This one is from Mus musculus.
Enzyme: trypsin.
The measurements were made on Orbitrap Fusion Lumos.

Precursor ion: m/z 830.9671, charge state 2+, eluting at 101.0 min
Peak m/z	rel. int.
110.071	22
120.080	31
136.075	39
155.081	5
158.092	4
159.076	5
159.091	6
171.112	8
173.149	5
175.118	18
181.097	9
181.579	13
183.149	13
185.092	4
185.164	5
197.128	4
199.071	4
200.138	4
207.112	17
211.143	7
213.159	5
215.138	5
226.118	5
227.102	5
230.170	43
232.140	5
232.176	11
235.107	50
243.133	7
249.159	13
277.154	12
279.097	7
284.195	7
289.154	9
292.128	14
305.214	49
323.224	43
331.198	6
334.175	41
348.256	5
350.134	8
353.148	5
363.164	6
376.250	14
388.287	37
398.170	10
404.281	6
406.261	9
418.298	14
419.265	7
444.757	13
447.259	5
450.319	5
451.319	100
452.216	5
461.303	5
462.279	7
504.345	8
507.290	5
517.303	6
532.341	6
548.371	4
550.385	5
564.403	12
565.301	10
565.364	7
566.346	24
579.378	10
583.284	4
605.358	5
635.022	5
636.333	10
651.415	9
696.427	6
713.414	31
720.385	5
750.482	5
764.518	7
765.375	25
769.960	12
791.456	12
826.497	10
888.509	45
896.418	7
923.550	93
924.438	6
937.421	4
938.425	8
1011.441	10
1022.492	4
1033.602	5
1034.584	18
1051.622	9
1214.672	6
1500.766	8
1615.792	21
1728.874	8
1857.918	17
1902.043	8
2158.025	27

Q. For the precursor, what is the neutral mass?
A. 1659.920 Da, from (m/z − 1.00728) × 2.

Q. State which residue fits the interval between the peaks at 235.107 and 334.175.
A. The match is valine (V): gap 99.068, residue mass 99.068.

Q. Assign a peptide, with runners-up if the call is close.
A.
1) YAVLYQPLFDK[TMTpro], probability 99%

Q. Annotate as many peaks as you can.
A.
ion	m/z
y1	451.32
y2	566.35
y3	713.41
y4	826.50
y5	923.55
y5^2+	462.28
y7	1214.67
b2	235.11
b3	334.18
b4	447.26
y6-H2O	1033.60
y6-NH3	1034.58
y6-H2O^2+	517.30
a2	207.11
a4	419.27
AVL internal	284.20
immonium F	120.08
immonium Y	136.08
intact tag	305.21

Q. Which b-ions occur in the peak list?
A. b2, b3 and b4.

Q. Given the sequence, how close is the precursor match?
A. The deviation from the calculated m/z of 830.9671 is 0.0 ppm.